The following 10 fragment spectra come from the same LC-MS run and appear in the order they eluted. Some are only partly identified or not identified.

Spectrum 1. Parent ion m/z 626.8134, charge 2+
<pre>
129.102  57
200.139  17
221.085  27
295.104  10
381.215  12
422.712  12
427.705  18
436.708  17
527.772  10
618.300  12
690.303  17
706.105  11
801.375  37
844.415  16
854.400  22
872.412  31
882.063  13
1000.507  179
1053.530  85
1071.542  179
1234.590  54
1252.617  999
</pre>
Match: REEEEKAKAY
Assignment confidence: probable
Explained intensity: 88%
Backbone bonds with an ion: 4 of 9
Neutral mass: 1251.612 Da
Interpreted peaks: 1252.617 precursor, 1071.542 b9, 1000.507 b8, 1053.530 b9-18, 801.375 b6, 872.412 b7, 854.400 b7-18, 427.705 b7-18^2, 436.708 b7^2, 844.415 a7, 618.300 precursor-17^2, 381.215 y3

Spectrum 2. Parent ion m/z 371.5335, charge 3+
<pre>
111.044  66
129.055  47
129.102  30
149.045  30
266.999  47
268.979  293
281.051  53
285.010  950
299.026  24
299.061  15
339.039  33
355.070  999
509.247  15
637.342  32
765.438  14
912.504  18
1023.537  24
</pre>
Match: AEFKKGNRY
Assignment confidence: probable
Explained intensity: 4%
Backbone bonds with an ion: 4 of 8
Neutral mass: 1111.579 Da
Interpreted peaks: 637.342 y5, 1023.537 y8-18, 912.504 y7, 509.247 y4, 765.438 y6

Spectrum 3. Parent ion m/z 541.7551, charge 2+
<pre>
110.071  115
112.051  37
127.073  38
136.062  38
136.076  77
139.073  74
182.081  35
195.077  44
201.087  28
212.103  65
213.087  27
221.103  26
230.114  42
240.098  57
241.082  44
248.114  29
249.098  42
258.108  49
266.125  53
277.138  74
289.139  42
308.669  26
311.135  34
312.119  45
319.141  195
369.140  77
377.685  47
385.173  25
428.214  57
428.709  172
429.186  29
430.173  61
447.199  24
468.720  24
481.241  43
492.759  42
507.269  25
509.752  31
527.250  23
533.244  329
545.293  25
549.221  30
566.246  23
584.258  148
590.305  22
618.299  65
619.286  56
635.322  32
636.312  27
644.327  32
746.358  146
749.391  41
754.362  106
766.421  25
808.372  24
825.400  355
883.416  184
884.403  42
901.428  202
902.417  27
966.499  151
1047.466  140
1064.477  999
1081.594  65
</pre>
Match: QEAGLHQHY
Assignment confidence: secure
Explained intensity: 52%
Backbone bonds with an ion: 6 of 8
Neutral mass: 1081.496 Da
Interpreted peaks: 825.400 y7, 533.244 precursor-17^2, 901.428 b8, 319.141 y2, 883.416 b8-18, 584.258 y4, 746.358 b7-18, 110.071 imm(H), 754.362 y6, 136.076 imm(Y), 369.140 b4-17, 618.299 b6-18, 430.173 y3-17, 240.098 b2-18, 619.286 b6-17, 266.125 HQ internal, 258.108 b2, 377.685 y6^2, 312.119 b3-17, 241.082 b2-17, 481.241 b5-18, 230.114 a2, 884.403 b8-17, 182.081 y1, 311.135 b3-18, 429.186 y3-18, 201.087 EA internal, 636.312 b6, 447.199 y3, 468.720 y8-18^2, 808.372 y7-17, 566.246 y4-18

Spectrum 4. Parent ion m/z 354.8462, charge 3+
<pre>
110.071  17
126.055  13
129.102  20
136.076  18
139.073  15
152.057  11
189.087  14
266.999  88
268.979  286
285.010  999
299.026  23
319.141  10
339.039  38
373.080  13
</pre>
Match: SESQKLAHY
Assignment confidence: uncertain
Neutral mass: 1061.517 Da
Interpreted peaks: 136.076 imm(Y), 110.071 imm(H), 189.087 a2, 319.141 y2

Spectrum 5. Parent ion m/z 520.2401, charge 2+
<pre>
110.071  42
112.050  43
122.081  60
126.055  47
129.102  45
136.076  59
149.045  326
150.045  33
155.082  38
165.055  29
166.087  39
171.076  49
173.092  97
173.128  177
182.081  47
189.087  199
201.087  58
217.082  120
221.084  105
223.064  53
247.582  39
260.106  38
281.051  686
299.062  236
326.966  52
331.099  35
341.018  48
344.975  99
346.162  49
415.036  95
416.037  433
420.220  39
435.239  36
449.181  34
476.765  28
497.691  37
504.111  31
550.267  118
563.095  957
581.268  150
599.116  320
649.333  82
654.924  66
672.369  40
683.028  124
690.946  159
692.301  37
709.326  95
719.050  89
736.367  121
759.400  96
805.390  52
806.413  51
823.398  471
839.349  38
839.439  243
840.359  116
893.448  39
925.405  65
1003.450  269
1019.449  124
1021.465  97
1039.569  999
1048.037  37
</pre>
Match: SESSVDRLM[Oxidation]
Assignment confidence: probable
Explained intensity: 15%
Backbone bonds with an ion: 5 of 8
Neutral mass: 1038.466 Da
Interpreted peaks: 823.398 y7, 189.087 a2, 736.367 y6, 217.082 b2, 550.267 y4, 759.400 y7-64, 649.333 y5, 805.390 y7-18, 672.369 y6-64, 435.239 y3

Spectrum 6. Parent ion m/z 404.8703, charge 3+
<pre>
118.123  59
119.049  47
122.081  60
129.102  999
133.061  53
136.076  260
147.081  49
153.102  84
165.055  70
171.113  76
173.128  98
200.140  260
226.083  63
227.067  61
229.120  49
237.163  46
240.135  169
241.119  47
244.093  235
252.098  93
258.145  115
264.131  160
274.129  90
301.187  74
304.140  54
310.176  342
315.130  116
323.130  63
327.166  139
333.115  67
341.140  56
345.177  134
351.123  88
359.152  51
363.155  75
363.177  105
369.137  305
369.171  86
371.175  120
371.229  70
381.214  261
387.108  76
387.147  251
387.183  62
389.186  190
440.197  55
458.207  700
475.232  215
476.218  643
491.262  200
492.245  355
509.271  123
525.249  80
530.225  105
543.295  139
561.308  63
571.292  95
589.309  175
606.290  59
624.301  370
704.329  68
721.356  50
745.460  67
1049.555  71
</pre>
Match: KEMSIDQAKY
Assignment confidence: secure
Explained intensity: 51%
Backbone bonds with an ion: 7 of 9
Neutral mass: 1211.589 Da
Interpreted peaks: 458.207 b4-18, 476.218 b4, 624.301 y5, 492.245 y4-17, 310.176 y2, 381.214 y3, 136.076 imm(Y), 200.140 AK internal, 244.093 DQ internal, 491.262 y4-18, 389.186 b3, 240.135 b2-18, 509.271 y4, 371.175 b3-18, 315.130 DQA internal, 258.145 b2, 571.292 b5-18, 704.329 b6, 606.290 y5-18, 304.140 y5-17^2, 229.120 ID internal, 147.081 y2-17^2, 241.119 b2-17

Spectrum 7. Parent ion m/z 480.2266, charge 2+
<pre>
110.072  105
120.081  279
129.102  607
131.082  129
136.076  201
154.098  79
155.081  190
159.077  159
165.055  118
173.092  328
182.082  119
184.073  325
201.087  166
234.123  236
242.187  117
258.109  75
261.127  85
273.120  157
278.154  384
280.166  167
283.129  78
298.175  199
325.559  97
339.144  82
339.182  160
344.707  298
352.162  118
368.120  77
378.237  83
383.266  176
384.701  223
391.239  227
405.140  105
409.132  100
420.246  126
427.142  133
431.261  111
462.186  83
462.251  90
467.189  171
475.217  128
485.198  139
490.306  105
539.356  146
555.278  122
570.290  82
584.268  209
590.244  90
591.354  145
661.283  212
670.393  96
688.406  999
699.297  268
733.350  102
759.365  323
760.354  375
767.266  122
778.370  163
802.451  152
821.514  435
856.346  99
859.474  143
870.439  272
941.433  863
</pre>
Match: AEGFSSKSF
Assignment confidence: probable
Explained intensity: 10%
Backbone bonds with an ion: 3 of 8
Neutral mass: 958.439 Da
Interpreted peaks: 173.092 a2, 759.365 y7, 120.081 imm(F), 201.087 b2, 555.278 y5, 258.109 b3

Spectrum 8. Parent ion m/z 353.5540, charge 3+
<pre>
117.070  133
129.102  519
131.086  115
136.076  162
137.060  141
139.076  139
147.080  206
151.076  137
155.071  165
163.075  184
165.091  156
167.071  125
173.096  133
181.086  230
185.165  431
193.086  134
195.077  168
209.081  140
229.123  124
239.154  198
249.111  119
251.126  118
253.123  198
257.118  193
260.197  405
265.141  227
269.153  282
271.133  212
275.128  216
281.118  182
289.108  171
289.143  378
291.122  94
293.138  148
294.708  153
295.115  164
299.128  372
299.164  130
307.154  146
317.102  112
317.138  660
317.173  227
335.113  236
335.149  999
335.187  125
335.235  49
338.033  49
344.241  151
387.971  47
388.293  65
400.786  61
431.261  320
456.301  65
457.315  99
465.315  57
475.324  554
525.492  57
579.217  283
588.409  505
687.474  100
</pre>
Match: EELVLSKKL
Assignment confidence: secure
Explained intensity: 18%
Backbone bonds with an ion: 6 of 8
Neutral mass: 1057.640 Da
Interpreted peaks: 475.324 y4, 588.409 y5, 260.197 y2, 294.708 y5^2, 344.241 y6^2, 687.474 y6, 457.315 y4-18, 388.293 y3, 456.301 y8-18^2, 400.786 y7^2, 335.235 y6-18^2

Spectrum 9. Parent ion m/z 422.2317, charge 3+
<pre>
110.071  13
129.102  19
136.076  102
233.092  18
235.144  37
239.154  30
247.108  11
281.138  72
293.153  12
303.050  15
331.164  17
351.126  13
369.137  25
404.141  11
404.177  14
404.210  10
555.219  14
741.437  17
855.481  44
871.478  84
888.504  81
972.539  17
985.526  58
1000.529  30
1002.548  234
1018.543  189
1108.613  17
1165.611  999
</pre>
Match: VYNPRIRAEF
Assignment confidence: probable
Explained intensity: 72%
Backbone bonds with an ion: 3 of 9
Neutral mass: 1263.673 Da
Interpreted peaks: 1165.611 y9, 1002.548 y8, 136.076 imm(Y), 871.478 y7-17, 888.504 y7, 985.526 y8-17, 235.144 a2

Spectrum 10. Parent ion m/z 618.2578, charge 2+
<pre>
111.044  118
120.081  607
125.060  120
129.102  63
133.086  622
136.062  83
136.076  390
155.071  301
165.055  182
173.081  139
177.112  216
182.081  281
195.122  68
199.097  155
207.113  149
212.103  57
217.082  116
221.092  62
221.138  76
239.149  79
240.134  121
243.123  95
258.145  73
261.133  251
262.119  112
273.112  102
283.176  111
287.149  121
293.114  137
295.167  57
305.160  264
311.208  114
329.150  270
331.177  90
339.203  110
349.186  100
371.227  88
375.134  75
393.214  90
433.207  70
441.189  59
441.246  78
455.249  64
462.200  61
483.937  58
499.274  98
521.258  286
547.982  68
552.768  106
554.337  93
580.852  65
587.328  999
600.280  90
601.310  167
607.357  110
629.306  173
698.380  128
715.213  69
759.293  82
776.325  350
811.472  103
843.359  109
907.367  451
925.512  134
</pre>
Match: KEM[Oxidation]NDAAMFY
Assignment confidence: probable
Explained intensity: 25%
Backbone bonds with an ion: 4 of 9
Neutral mass: 1234.501 Da
Interpreted peaks: 120.081 imm(F), 907.367 b8, 136.076 imm(Y), 776.325 b7, 182.081 y1, 329.150 y2, 240.134 b2-18, 759.293 b7-17, 258.145 b2
Likely interfering peptide: KEINVNINEY (2+), giving 371.227 b3, 698.380 b6, 811.472 b7, 925.512 b8

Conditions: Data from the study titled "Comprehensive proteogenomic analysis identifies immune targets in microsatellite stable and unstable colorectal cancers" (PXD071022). The specimen is from Homo sapiens. Sample conditions: material: primary tumor tissue (sigmoid colon); clinical group: colon adenocarcinoma; extract: HLA class I peptides (W6/32 immunoprecipitation). The samples were not digested with a protease. The spectra were recorded on Orbitrap Ascend.